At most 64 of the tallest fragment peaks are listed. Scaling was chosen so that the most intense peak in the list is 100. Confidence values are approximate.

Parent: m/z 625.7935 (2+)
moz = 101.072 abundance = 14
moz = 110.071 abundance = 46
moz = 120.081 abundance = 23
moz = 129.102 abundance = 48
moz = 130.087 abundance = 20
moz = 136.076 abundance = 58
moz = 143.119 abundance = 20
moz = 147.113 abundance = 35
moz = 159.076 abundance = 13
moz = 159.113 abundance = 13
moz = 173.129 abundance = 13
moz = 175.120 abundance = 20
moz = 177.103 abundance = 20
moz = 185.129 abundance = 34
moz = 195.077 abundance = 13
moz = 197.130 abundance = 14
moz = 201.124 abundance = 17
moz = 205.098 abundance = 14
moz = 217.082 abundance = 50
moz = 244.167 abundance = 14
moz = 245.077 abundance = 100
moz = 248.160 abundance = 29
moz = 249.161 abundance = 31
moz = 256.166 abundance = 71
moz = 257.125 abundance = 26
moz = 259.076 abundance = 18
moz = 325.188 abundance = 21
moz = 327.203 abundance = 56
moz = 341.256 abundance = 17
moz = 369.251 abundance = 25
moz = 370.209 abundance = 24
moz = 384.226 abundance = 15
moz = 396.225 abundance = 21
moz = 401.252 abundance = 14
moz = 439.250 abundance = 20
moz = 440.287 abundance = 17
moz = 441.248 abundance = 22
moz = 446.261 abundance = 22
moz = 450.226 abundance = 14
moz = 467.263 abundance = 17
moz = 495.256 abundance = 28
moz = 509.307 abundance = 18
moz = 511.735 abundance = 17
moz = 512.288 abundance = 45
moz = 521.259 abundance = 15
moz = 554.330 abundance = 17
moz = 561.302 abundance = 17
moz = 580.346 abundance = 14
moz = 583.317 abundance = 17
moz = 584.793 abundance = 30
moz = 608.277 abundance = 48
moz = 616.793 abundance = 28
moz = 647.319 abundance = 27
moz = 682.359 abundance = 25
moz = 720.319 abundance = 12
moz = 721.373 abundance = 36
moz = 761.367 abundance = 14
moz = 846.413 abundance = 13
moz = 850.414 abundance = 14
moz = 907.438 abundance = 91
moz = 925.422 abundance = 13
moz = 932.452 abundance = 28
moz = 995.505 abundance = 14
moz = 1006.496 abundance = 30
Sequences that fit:
1) DEVGELSASDTK, probability 99%
Mods: none
Elemental formula: C50H83N13O24
Monoisotopic mass: 1249.5674 Da
Precursor error: +4.0 ppm
Explained intensity: 33%
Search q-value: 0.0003
Precursor neutral mass: 1249.572 Da
Order not shown by the fragments: D1-E2, S9-D10
Fragment assignments: 129.102: y1-H2O+; 130.087: y1-NH3+; 147.113: y1+; 217.082: a2+; 245.077: b2+; 248.160: y2+; 450.226: y4+; 521.259: y5+; 608.277: y6+; 616.793: p-H2O++; 721.373: y7+; 850.414: y8+; 907.438: y9+; 1006.496: y10+

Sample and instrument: Proteolytic enzyme: trypsin. Dissociation method: HCD.